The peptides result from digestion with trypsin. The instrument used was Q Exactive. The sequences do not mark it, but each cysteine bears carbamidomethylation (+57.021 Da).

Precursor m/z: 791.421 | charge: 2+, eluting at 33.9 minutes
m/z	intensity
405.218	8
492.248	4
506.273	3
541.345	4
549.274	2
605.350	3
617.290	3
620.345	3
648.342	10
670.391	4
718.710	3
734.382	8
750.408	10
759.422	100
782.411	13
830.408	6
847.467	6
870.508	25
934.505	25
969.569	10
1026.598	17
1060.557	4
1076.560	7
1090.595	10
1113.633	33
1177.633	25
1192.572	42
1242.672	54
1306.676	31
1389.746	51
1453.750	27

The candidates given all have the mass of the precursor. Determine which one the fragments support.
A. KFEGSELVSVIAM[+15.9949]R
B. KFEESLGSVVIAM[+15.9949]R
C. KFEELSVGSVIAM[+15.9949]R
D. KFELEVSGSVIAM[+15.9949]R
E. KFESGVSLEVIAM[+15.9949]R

Candidate E. Totals of matched b and y ions: 8 for A, 8 for B, 8 for C, 7 for D and 14 for E.

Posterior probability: 99%
Interpreted peaks: precursor-CH4SO++ (759.422), b12-H2O (1242.672), y13-CH4SO (1389.746), y11-CH4SO (1113.633), y12 (1306.676), y13 (1453.750), y8-CH4SO (870.508), y11 (1177.633), y8 (934.505), y10-CH4SO (1026.598), precursor-H2O++ (782.411), y10 (1090.595), b6 (648.342), y6 (734.382), b3 (405.218), b10 (1076.560), y7 (847.467), y6-CH4SO (670.391), b4 (492.248), y5-CH4SO (541.345), y5 (605.350), y4 (506.273), a6 (620.345), b5 (549.274)